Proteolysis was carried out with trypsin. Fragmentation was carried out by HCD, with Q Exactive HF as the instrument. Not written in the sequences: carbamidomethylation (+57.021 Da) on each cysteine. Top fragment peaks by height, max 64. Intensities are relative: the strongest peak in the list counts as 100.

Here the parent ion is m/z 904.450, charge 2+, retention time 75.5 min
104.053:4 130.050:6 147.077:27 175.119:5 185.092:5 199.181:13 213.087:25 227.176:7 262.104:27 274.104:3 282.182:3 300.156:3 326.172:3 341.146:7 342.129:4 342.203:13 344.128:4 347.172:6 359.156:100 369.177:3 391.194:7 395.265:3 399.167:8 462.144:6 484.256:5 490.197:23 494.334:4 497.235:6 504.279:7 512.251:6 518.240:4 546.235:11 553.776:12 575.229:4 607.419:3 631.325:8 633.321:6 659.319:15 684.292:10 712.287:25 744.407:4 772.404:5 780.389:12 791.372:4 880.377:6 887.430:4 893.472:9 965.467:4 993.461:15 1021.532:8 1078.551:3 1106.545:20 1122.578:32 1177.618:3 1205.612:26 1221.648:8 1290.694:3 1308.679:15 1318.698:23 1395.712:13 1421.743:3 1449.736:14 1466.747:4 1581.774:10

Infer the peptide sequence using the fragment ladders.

A neutral mass of 1806.885 Da follows from the precursor at m/z 904.450 with charge 2+.

The y series goes from the C-terminus, and its starting value is water plus a proton (19.018):
y1 147.077: +128.059 = Q
y2 262.104: +115.027 = D
y3 359.156: +97.052 = P
y4 490.197: +131.041 = M
Mass difference, last y ion to MH+: 1317.70 = a gap, left open

The b ions, taken from the N-terminus, build up from a proton (1.007):
b? 462.144: +461.137 = a gap, left open
b? 575.229: +113.085 = L/I
b? 712.287: +137.058 = H
b? 880.377: +168.090 = maybe A + P; order not shown
b? 993.461: +113.084 = L/I
b? 1106.545: +113.084 = L/I
b? 1205.612: +99.067 = V
b? 1318.698: +113.086 = L/I
b? 1449.736: +131.038 = M
From the last b ion up to MH+ less water: 340.15 = a gap, left open

Result: [gap 461.137]LH[gap 168.090]LLVLMPDQ, incomplete where a mass is shown. I and L are not distinguished.

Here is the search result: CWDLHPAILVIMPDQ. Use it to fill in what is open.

The gap of 461.137 is C[+57.0215]WD, calculated 461.137.
The gap of 168.090 is PA, calculated 168.090.
Total: 1806.880 Da calculated, 1806.885 Da from the precursor.

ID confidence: near certain, 99%
Annotated peaks: 147.077 (y1); 262.104 (y2); 359.156 (y3); 490.197 (y4); 462.144 (b3); 575.229 (b4); 712.287 (b5); 880.377 (b7); 993.461 (b8); 497.235 (b8++); 1106.545 (b9); 553.776 (b9++); 1205.612 (b10); 1318.698 (b11); 1449.736 (b12); 130.050 (y1-NH3); 341.146 (y3-H2O); 342.129 (y3-NH3); 684.292 (a5); 965.467 (a8); 1078.551 (a9); 1177.618 (a10); 1290.694 (a11); 1421.743 (a12); 185.092 (int(PD-CO)); 213.087 (int(PD)); 282.182 (int(PAI)); 344.128 (int(MPD)); 395.265 (int(PAIL)); 494.334 (int(PAILV)); 607.419 (int(PAILVI)); 104.053 (immonium M)
Probable second peptide in the scan: LLDASSVTQLFELSER (2+), giving 175.119 (y1); 227.176 (b2); 342.203 (b3); 391.194 (y3); 504.279 (y4); 633.321 (y5); 780.389 (y6); 893.472 (y7); 1021.532 (y8); 1122.578 (y9); 1221.648 (y10); 1308.679 (y11); 1395.712 (y12); 1466.747 (y13); 1581.774 (y14)